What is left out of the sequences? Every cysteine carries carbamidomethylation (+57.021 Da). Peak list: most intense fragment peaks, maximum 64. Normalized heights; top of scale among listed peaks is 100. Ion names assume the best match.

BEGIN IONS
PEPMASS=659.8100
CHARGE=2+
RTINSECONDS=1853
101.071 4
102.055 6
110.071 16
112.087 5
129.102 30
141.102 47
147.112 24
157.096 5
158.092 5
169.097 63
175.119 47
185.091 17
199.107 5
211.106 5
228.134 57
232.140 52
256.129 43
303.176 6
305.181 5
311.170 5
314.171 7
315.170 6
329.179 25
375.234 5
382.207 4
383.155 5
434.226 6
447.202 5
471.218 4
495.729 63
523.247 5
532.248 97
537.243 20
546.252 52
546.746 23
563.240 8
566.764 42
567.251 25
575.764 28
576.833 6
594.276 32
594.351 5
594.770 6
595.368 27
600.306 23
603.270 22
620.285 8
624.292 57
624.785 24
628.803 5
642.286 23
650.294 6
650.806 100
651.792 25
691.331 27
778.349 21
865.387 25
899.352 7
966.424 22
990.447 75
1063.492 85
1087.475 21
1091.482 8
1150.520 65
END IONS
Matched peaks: 147.112 -> y1; 305.181 -> y3; 434.226 -> y4; 620.285 -> y6; 691.331 -> y7; 778.349 -> y8; 865.387 -> y9; 966.424 -> y10; 1063.492 -> y11; 532.248 -> y11++; 1150.520 -> y12; 575.764 -> y12++; 624.292 -> y13++; 169.097 -> b2; 256.129 -> b3; 129.102 -> y1-H2O; 603.270 -> y6-NH3; 566.764 -> y12-H2O++; 567.251 -> y12-NH3++; 523.247 -> b6-H2O; 141.102 -> a2; 228.134 -> a3; 650.806 -> precursor-H2O++; 157.096 -> int(PS-CO); 185.091 -> int(PS); 199.107 -> int(PT); 102.055 -> E immonium
Match: APSPTSSAGEEGTK (confidence 99%)
Modified residues: none
Monoisotopic mass: 1317.6048 Da
Precursor error: +0.5 ppm
Bonds covered: 11 of 13
From protein: Microtubule cross-linking factor 2 (MTCL2, O94964)
Position in protein: 1539-1552
Protein's organism: Homo sapiens
Precursor neutral mass: 1317.605 Da

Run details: organism=Homo sapiens. How were the ions fragmented? By HCD.